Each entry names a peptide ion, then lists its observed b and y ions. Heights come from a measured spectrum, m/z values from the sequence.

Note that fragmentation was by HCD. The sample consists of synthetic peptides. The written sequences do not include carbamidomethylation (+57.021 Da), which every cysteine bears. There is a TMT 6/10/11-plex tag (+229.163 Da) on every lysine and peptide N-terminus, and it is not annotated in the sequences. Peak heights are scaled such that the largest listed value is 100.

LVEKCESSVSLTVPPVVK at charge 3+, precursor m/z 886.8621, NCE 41
1577.861;4 [b10]
1490.829;3 [b9]
1391.760;5 [b8]
1304.728;4 [b7]
968.634;2 [y7]
928.623;4 [b4]
896.500;7 [b12++]
867.586;4 [y6]
845.976;9 [b11++]
789.434;54 [b10++]
768.518;100 [y5]
745.918;31 [b9++]
696.384;39 [b8++]
671.465;51 [y4]
652.868;16 [b7++]
609.352;14 [b6++]
574.413;20 [y3]
571.365;9 [b3]
544.831;4 [b5++]
475.344;43 [y2]
464.815;2 [b4++]
442.323;7 [b2]
384.763;17 [y5++]
376.276;35 [y1]
343.254;12 [b1]
336.236;11 [y4++]

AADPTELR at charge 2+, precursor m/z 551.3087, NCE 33
927.498;3 [b7]
814.414;13 [b6]
801.410;2 [y7]
685.372;2 [b5]
615.346;78 [y5]
487.271;100 [b3]
372.244;3 [b2]
301.207;4 [b1]
288.203;34 [y2]
175.119;12 [y1]

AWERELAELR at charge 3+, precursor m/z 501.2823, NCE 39
730.409;7 [y6]
664.364;6 [b9++]
616.329;8 [b3]
607.822;46 [b8++]
601.367;8 [y5]
543.301;15 [b7++]
508.280;5 [y8++]
507.782;8 [b6++]
488.283;21 [y4]
487.287;14 [b2]
451.240;9 [b5++]
443.759;15 [y7++]
417.246;6 [y3]
386.719;13 [b4++]
301.207;14 [b1]
288.203;100 [y2]
175.119;47 [y1]

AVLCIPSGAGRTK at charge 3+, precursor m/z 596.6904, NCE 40
1275.704;17 [y10]
1115.673;10 [y9]
1002.589;100 [y8]
905.537;12 [y7]
818.505;15 [y6]
786.474;24 [b5]
744.432;20 [y12++]
694.898;22 [y11++]
673.390;81 [b4]
656.374;8 [b11++]
638.356;11 [y10++]
558.340;13 [y9++]
513.360;58 [b3]
501.798;33 [y8++]
477.323;21 [y2]
453.272;4 [y7++]
400.276;63 [b2]
376.276;72 [y1]
301.207;50 [b1]

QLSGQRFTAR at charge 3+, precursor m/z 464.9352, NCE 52
743.425;2 [b5]
615.366;4 [b4]
558.345;9 [b3]
494.272;14 [y4]
471.313;19 [b2]
450.267;4 [b6++]
358.229;100 [b1]
347.204;15 [y3]
246.156;12 [y2]
175.119;62 [y1]
120.081;32 [Imm-F]

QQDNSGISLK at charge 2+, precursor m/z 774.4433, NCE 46
1062.599;3 [y8]
1059.527;6 [b8]
972.495;9 [b7]
947.572;6 [y7]
859.411;45 [b6]
833.529;7 [y6]
802.389;20 [b5]
746.497;12 [y5]
715.357;31 [b4]
689.476;8 [y4]
601.314;80 [b3]
576.392;46 [y3]
489.360;26 [y2]
486.287;32 [b2]
376.276;84 [y1]
358.229;100 [b1]

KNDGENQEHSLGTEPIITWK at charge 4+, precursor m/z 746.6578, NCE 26
1104.568;4 [b16++]
999.500;25 [b14++]
986.624;38 [y6]
889.571;8 [y5]
884.455;4 [b12++]
855.944;4 [b11++]
799.402;8 [b10++]
776.487;54 [y4]
774.409;8 [b17+++]
755.886;12 [b9++]
736.715;25 [b16+++]
699.020;33 [b15+++]
687.357;12 [b8++]
666.669;54 [b14+++]
663.403;100 [y3]
623.655;8 [b13+++]
589.972;12 [b12+++]
570.965;8 [b11+++]
562.355;67 [y2]
533.271;17 [b10+++]
504.260;8 [b9+++]
493.815;33 [y6++]
408.753;12 [b3++]
376.276;50 [y1]
332.205;12 [y3++]

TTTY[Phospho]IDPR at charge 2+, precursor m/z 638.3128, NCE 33
1004.454;33 [b6]
889.427;1 [b5]
776.343;1 [b4]
533.313;1 [b3]
432.266;2 [b2]
331.218;2 [b1]
272.172;100 [y2]
175.119;5 [y1]

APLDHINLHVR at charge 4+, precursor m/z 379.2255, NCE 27
763.430;2 [b5]
751.457;14 [y6]
638.373;24 [y5]
626.371;29 [b4]
607.344;3 [y10++]
558.817;3 [y9++]
552.324;9 [b8++]
524.330;8 [y4]
511.344;14 [b3]
502.275;24 [y8++]
495.782;40 [b7++]
444.762;34 [y7++]
438.761;11 [b6++]
414.238;2 [b9+++]
411.246;28 [y3]
405.232;9 [y10+++]
398.260;6 [b2]
382.219;30 [b5++]
376.232;16 [y6++]
335.186;7 [y8+++]
319.690;6 [y5++]
301.207;100 [b1]
296.844;40 [y7+++]
274.187;38 [y2]
262.669;4 [y4++]
206.127;15 [y3++]
175.119;13 [y1]